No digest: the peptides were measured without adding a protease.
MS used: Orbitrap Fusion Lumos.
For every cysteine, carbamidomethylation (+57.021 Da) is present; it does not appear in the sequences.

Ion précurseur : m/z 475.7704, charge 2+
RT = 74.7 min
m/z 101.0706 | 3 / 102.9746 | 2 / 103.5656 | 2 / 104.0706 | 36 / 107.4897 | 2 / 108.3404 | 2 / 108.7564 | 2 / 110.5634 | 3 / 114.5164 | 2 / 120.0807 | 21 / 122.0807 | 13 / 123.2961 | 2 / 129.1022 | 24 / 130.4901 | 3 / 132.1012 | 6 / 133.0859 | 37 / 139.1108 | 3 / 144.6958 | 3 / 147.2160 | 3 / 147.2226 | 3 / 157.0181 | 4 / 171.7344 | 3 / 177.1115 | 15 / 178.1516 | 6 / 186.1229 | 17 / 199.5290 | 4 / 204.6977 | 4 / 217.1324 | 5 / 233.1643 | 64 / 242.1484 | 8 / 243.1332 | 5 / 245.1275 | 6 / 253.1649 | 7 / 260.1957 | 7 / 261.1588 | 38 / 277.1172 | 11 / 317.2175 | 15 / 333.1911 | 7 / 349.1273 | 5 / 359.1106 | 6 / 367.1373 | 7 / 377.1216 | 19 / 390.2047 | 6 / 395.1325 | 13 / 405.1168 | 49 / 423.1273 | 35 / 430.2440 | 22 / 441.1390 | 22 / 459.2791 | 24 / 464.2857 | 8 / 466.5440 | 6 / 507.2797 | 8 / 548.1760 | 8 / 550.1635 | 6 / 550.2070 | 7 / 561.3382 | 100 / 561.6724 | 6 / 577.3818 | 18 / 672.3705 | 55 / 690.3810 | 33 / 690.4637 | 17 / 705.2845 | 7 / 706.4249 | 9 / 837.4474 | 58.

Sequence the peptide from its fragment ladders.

The 2+ precursor at m/z 475.7704 corresponds to a neutral mass of 949.526 Da.

We read the y series from the C-terminus, starting from water plus a proton (19.018):
y1 132.1012: +113.0834 = L/I
y2 260.1957: +128.0945 = K
y3 317.2175: +57.0218 = G
y4 464.2857: +147.0682 = F
y5 561.3382: +97.0525 = P
y6 690.3810: +129.0428 = E
y7 837.4474: +147.0664 = F
The whole peptide (MH+) lies 113.09 above the last y ion, matching L/I

The b series is read from the N-terminus and starts from a proton (1.007):
b2 261.1588: +260.1515 = a gap that fits F + L/I (order open)
b3 390.2047: +129.0459 = E

IFEPFGKI, calculated mass 949.527 Da, is the peptide that was matched. Note that the steps do not separate L from I.

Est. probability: 99%
Marked peaks: 132.1012 -> y1 +I, 260.1957 -> y2 +K, 317.2175 -> y3 +G, 464.2857 -> y4 +F, 561.3382 -> y5 +P, 690.3810 -> y6 +E, 837.4474 -> y7 +F, 261.1588 -> b2 +IF, 390.2047 -> b3 +E, 672.3705 -> y6-H2O, 233.1643 -> a2, 186.1229 -> int. GK, 217.1324 -> int. PF-CO, 245.1275 -> int. PF, 277.1172 -> int. FE, 333.1911 -> int. FGK, 430.2440 -> int. PFGK, 120.0807 -> immonium F